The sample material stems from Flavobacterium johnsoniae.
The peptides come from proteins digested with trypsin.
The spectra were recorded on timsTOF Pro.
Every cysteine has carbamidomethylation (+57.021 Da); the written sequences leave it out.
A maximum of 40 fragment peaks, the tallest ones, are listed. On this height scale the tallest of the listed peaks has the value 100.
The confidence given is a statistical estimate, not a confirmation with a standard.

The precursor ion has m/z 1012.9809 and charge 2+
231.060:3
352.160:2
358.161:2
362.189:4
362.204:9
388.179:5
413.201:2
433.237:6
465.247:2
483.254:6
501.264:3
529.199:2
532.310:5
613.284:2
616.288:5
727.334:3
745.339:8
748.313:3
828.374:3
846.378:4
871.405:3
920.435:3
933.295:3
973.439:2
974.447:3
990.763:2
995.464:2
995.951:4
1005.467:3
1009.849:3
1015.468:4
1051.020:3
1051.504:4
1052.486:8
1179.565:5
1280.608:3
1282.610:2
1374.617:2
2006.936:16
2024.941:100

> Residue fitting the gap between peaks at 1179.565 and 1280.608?
They sit 101.043 apart, and that matches threonine (T) (residue mass 101.048).

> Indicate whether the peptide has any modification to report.
No reportable modification.

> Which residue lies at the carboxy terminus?
K = lysine.

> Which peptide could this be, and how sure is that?
ANTTLDETQFENEVASQK - 0.99

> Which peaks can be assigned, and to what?
358.161 [internal LDE]; 362.204 [y3]; 388.179 [b4]; 433.237 [y4]; 483.254 [b5-H2O]; 501.264 [b5]; 532.310 [y5]; 616.288 [b6]; 727.334 [b7-H2O]; 745.339 [b7]; 828.374 [b8-H2O]; 846.378 [b8]; 920.435 [y16^2]; 974.447 [b9]; 1051.504 [y9]; 1179.565 [y10]; 1280.608 [y11]; 2024.941 [parent]

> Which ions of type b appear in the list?
b4, b5, b6, b7, b8 and b9.